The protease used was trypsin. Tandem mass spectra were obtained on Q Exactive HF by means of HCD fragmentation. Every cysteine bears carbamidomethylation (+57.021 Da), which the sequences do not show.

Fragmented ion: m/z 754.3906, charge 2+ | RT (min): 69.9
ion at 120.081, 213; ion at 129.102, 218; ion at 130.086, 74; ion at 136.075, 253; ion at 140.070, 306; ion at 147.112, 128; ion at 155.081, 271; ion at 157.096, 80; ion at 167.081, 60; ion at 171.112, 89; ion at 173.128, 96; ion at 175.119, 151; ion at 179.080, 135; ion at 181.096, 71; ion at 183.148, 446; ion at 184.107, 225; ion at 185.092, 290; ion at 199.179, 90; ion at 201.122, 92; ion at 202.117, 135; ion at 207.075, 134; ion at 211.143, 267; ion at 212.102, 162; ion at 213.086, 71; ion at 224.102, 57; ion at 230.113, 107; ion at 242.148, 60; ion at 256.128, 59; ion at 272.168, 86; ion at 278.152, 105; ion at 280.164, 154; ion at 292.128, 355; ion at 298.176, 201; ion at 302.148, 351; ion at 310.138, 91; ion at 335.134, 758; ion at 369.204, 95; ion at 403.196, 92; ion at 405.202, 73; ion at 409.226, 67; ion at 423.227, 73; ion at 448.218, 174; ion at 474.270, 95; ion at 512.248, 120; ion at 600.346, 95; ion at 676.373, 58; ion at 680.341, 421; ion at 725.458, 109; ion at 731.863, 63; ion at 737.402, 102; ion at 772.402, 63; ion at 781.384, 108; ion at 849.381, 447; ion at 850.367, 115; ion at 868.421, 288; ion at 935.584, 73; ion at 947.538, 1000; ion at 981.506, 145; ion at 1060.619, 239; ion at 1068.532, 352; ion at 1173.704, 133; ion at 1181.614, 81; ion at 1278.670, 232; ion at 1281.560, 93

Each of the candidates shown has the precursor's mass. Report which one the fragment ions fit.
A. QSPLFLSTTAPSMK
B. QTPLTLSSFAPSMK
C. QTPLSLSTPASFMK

C - QTPLSLSTPASFMK.

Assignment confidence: very strong
Explained peaks: 147.112: y1, 278.152: y2, 512.248: y4, 680.341: y6, 781.384: y7, 868.421: y8, 981.506: y9, 1068.532: y10, 1181.614: y11, 1278.670: y12, 230.113: b2, 129.102: y1-H2O, 130.086: y1-NH3, 212.102: b2-H2O, 213.086: b2-NH3, 310.138: b3-NH3, 423.227: b4-NH3, 202.117: a2, 256.128: int. PAS, 280.164: int. PLS-H2O, 298.176: int. PLS, 403.196: int. PASF, 120.081: immonium F